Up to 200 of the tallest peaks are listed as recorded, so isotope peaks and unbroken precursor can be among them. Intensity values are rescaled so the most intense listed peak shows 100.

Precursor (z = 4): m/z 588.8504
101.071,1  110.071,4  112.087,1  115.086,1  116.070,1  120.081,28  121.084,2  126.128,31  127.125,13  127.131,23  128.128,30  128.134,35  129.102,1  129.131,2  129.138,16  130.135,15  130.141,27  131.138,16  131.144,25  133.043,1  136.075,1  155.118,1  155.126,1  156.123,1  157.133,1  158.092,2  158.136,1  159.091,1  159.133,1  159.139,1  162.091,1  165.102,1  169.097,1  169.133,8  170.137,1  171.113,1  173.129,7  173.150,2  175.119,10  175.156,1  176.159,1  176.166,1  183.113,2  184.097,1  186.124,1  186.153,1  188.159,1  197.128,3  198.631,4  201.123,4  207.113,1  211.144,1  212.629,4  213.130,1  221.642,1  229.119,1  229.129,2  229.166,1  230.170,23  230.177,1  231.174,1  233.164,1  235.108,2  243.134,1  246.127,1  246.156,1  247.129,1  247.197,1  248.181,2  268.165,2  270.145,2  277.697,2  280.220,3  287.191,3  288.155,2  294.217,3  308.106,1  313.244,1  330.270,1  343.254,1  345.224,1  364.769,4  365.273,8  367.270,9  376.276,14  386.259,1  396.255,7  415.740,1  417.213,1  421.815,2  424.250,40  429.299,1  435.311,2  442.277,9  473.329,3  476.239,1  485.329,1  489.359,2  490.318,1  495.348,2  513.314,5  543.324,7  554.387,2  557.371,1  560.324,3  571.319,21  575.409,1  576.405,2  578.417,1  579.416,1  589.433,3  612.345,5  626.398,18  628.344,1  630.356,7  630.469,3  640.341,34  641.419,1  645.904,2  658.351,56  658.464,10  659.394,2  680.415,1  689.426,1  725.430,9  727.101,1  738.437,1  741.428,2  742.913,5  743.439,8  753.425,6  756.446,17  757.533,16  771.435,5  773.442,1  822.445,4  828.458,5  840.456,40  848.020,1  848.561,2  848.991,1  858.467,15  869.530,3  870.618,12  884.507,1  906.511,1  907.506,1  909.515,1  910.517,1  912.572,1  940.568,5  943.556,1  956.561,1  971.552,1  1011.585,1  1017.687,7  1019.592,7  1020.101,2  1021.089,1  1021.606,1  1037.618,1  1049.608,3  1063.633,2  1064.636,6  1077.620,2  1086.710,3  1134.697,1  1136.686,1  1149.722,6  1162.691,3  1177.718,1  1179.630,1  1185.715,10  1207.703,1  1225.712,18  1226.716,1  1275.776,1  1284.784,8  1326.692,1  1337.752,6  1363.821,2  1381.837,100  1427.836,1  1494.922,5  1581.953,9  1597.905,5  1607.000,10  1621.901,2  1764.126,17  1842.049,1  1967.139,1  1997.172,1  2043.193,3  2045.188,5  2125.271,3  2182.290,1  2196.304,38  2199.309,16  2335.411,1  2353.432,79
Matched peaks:
y11 1381.837
b4 658.351
b2 424.250
b6-H2O 840.456
tag reporter 128.134
b4-H2O 640.341
tag reporter 126.128
tag reporter 128.128
imm. F 120.081
tag reporter 130.141
tag reporter 131.144
tag reporter 127.131
cleaved tag 230.170
b3 571.319
y6 626.398
internal PVK[TMT6plex]SD 756.446
tag reporter 129.138
tag reporter 131.138
b6 858.467
tag reporter 130.135
tag reporter 127.125
y9 1185.715
y1 175.119
y4 442.277
y13 1581.953
a5 743.439
internal PV-CO 169.133
y10 1284.784
a3 543.324
internal SI-CO 173.129
a4 630.356
a2 396.255
b5-H2O 753.425
y8 828.458
y12 1494.922
b5 771.435
y5 513.314
imm. H 110.071
b2++ 212.629
internal SI 201.123
b1 287.191
internal PV 197.128
internal PVK[TMT6plex]SDI 869.530
internal K[TMT6plex]SD 560.324
internal FS 235.108
internal SI-H2O 183.113
internal PVK[TMT6plex] 554.387
y11-H2O 1363.821
internal SIS-H2O 270.145
internal SIS 288.155
y7 741.428
internal APV 268.165
imm. F isotope 121.084
tag reporter 129.131
y2-NH3 229.129
y1-NH3 158.092
internal VK[TMT6plex]SD 659.394
cleaved tag isotope 231.174
y2 246.156
y14++ 848.020
internal FS-CO 207.113
internal PVK[TMT6plex]S 641.419
internal AP 169.097
y16-NH3++ 956.561
y3 345.224
internal VA 171.113
y4++ 221.642
imm. R-NH3 112.087
a7 943.556
internal DI 229.119
internal PV-CO isotope 170.137
internal IP 211.144
b2++ isotope 213.130
b7 971.552
Ranked matches:
- [TMT6plex]-GHFSISIPVK[TMT6plex]SDIAPVAR (99%)
Modifications: a TMT 6/10/11-plex tag on the N-terminus and a TMT 6/10/11-plex tag on K10
Chemical formula: C102[13C]8H180N26[15N]2O28
Monoisotopic mass: 2351.3731 Da
Mass error: -0.3 ppm
Protein match: Alpha-2-macroglobulin (A2M, P01023)
Protein positions: 522-539
Order taken from the database: none

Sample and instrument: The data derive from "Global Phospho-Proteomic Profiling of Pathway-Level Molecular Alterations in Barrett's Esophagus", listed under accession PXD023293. Sample origin: Homo sapiens. The enzyme used for digestion was trypsin. Measured on Q Exactive HF-X. These are deconvoluted peaks, so an ion of higher charge, the precursor included, can appear at its 1+ m/z.